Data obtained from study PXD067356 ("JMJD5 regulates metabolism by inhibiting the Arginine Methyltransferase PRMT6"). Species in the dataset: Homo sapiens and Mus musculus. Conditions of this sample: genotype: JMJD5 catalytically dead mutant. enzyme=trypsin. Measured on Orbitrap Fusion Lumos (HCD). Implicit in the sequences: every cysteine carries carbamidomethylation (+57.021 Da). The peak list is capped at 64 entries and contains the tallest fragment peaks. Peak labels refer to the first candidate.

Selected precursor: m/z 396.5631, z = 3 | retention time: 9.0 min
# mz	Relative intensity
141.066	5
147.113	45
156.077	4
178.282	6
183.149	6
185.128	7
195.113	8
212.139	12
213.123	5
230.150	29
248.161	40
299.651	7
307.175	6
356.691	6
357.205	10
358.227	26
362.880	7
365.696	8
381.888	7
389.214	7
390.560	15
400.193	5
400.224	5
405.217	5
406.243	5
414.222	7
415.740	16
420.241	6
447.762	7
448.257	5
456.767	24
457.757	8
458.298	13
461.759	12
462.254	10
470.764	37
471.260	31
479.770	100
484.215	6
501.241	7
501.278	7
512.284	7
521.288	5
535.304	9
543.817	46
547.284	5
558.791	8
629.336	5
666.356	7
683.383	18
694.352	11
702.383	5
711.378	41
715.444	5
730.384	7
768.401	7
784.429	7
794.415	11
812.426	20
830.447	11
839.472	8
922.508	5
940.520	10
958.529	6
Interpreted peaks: 479.770: y(8)++, 543.817: y(9)++, 147.113: y(1), 248.161: y(2), 470.764: b(8)++, 471.260: y(8)-NH3++, 230.150: b(2), 358.227: y(6)++, 415.740: y(7)++, 390.560: p-H2O+++, 458.298: y(4), 212.139: b(2)-H2O, 461.759: b(8)-H2O++, 462.254: b(8)-NH3++, 940.520: b(8), 535.304: y(9)-NH3++, 365.696: b(6)++, 501.241: internal-QDRT, 730.384: b(6), 362.880: y(9)+++, 414.222: b(7)++, 512.284: b(9)-H2O++, 958.529: y(8), 356.691: b(6)-H2O++, 213.123: b(2)-NH3, 715.444: y(6), 405.217: b(7)-H2O++, 629.336: b(5), 521.288: b(9)++, 400.193: internal-QDR, 922.508: b(8)-H2O
ID: TKQDRTPLTK 0.99
Modifications: none | Molecular formula: C50H90N16O17 | Monoisotopic mass: 1186.6670 Da | Intensity explained: 64% | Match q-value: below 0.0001 | Protein: AP-3 complex subunit beta-1 (AP3B1, O00203) | Measured neutral mass: 1186.667 Da | Order not fixed by the main ion series: none